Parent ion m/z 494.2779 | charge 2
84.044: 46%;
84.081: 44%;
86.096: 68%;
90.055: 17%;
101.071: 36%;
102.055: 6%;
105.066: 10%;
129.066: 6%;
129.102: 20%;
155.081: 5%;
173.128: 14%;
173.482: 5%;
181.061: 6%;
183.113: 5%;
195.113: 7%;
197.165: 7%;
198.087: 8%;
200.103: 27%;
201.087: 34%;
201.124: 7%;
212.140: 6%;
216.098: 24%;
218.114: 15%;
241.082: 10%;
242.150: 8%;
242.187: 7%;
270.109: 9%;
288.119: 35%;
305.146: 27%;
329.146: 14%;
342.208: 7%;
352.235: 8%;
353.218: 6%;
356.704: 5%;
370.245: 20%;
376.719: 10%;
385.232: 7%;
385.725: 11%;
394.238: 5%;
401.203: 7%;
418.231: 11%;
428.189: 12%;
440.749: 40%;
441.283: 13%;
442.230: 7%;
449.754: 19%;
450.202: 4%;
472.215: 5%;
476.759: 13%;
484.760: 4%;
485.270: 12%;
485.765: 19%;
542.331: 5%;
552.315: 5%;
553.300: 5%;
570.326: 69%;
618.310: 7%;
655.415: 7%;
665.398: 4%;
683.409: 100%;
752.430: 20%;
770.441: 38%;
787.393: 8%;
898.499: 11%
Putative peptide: KLQAEISQA 0.99
Formula: C42H74N12O15
Calculated mass: 986.5397 Da
Precursor error: +1.6 ppm
Share of listed intensity explained: 86%
Bond coverage: 7 of 8
Source protein: U4/U6 small nuclear ribonucleoprotein Prp3 (PRPF3, O43395)
Organism: Homo sapiens
Explained peaks: 84.044: E-18 immonium; 84.081: K-17 immonium; 86.096: L/I immonium; 90.055: y1; 101.071: Q immonium; 102.055: E immonium; 173.128: internal IS-28; 183.113: internal IS-18; 198.087: internal SQ-18; 200.103: y2-18; 201.087: y2-17; 201.124: internal IS; 212.140: b4-18^2+; 216.098: internal SQ; 218.114: y2; 242.150: internal LQ; 242.187: b2; 288.119: y3-17; 305.146: y3; 329.146: internal QAE; 342.208: b6^2+; 352.235: b3-18; 353.218: b3-17; 370.245: b3; 376.719: b7-18^2+; 385.725: b7^2+; 401.203: y4-17; 418.231: y4; 440.749: b8-18^2+; 441.283: b4; 442.230: internal LQAE; 449.754: b8^2+; 485.270: p-18^2+; 485.765: p-17^2+; 542.331: a5; 552.315: b5-18; 553.300: b5-17; 570.326: b5; 618.310: y6; 655.415: a6; 665.398: b6-18; 683.409: b6; 752.430: b7-18; 770.441: b7; 898.499: b8

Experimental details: This one is from Homo sapiens. Experimental condition: run type: fraction series; strain: SK-N-MC expressing HLA-A*02:01; material: cells; health: Ewing sarcoma; treatment: interferon gamma; dose: 100 IU/mL; time: 24 h; extract: HLA class I peptides (bb7.2 immunoprecipitation); fraction: 2. Protease treatment was omitted before the peptides were measured. Fragmentation was carried out by HCD, with Orbitrap Fusion as the instrument.